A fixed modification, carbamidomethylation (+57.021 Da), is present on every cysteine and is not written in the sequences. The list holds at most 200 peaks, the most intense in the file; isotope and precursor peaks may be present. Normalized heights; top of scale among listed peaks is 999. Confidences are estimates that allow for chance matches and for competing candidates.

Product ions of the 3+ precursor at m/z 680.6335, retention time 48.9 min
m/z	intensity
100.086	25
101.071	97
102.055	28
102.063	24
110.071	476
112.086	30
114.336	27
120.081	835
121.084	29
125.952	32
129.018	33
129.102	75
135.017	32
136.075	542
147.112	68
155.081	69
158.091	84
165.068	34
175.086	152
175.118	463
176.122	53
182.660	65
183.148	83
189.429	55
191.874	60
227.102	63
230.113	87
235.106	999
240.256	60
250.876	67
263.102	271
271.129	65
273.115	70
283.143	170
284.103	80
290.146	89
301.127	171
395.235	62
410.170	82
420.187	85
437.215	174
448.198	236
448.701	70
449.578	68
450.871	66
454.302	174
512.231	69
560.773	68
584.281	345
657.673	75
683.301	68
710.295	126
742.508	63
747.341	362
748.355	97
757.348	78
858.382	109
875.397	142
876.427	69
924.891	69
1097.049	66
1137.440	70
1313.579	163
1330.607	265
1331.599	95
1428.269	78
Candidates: {"DFFYHPETQQYFFDR": "confident"}
Mods: none | Monoisotopic mass: 2038.8850 Da
Interpreted peaks:
  235.106 a2
  120.081 immonium F
  136.075 immonium Y
  110.071 immonium H
  175.118 y1
  747.341 y5
  584.281 y4
  263.102 b2
  1330.607 y10
  448.198 int FYH
  437.215 y3
  301.127 int YH
  1313.579 y10-NH3
  875.397 y6
  710.295 b5
  858.382 y6-NH3
  101.071 immonium Q
  1331.599 y10 13C
  290.146 y2
  230.113 int TQ
  420.187 y3-NH3
  158.091 y1-NH3
  410.170 b3
  273.115 y2-NH3
  924.891 b14-NH3++
  227.102 int PE
  176.122 y1 13C
  112.086 immonium R-NH3
  121.084 immonium F 13C
  102.055 immonium E

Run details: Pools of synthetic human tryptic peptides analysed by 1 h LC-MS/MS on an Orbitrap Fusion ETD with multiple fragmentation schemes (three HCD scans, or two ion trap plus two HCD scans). Sample details: run type: standard. Tandem mass spectra were obtained by HCD. Origin: chemical peptide synthesis.